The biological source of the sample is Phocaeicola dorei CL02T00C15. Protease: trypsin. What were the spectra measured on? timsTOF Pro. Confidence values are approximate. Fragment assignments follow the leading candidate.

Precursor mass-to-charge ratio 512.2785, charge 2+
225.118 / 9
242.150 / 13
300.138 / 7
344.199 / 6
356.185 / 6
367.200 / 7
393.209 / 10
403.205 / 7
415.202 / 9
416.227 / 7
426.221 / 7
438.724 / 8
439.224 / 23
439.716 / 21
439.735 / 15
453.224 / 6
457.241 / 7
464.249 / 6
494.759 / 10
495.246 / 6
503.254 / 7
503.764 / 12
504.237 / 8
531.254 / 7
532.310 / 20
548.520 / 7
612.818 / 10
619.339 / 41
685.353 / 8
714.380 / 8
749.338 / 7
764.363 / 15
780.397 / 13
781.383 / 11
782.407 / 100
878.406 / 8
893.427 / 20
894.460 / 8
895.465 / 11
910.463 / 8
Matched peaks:
- 242.15: b2
- 503.76: precursor-NH3²⁺
- 531.25: b5-H2O
- 532.31: y5
- 619.34: y6
- 782.41: y7
- 910.46: y8
Best candidate: LQYSGLQSK (99%)
Formula: C45H74N12O15
Theoretical neutral mass: 1022.5397 Da
Cleavages seen: 4 of 8
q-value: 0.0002